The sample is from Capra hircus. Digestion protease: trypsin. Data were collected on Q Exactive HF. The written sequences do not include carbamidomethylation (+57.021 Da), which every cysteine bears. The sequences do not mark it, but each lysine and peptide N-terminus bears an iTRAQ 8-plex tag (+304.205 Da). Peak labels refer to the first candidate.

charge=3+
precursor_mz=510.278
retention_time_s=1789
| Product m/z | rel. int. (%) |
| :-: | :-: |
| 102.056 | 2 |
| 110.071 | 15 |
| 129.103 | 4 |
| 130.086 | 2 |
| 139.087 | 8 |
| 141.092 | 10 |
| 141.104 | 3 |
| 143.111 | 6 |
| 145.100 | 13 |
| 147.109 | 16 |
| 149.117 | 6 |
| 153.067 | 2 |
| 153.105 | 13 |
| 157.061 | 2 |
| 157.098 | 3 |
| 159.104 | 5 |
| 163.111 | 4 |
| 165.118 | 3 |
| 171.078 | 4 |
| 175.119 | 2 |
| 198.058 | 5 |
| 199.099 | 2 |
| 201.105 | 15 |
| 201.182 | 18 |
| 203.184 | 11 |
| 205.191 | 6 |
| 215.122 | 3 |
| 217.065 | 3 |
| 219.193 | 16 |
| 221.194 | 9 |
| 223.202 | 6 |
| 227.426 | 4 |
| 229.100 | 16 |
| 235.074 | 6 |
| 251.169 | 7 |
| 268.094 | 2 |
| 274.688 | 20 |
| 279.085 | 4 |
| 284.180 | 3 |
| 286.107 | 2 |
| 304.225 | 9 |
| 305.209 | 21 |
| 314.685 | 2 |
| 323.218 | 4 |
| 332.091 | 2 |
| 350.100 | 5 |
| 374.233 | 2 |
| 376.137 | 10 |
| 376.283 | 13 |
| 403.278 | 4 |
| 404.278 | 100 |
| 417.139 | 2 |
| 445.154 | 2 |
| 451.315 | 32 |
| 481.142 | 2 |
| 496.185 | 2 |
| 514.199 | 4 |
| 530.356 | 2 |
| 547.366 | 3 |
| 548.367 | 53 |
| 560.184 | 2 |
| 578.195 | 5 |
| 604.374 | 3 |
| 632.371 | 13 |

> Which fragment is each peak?
451.315 y1; 548.367 y2; 274.688 y2(2+); 404.278 b1; 632.371 b3; 530.356 y2-H2O; 376.283 a1; 604.374 a3; 201.105 internal PM-CO; 217.065 internal M(ox)S-H2O; 229.100 internal PM; 235.074 internal M(ox)S; 332.091 internal M(ox)SD-H2O; 350.100 internal M(ox)SD; 481.142 internal MM(ox)SD; 578.195 internal PMM(ox)SD; 305.209 intact tag

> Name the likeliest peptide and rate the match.
VPMM(ox)SDPK 85%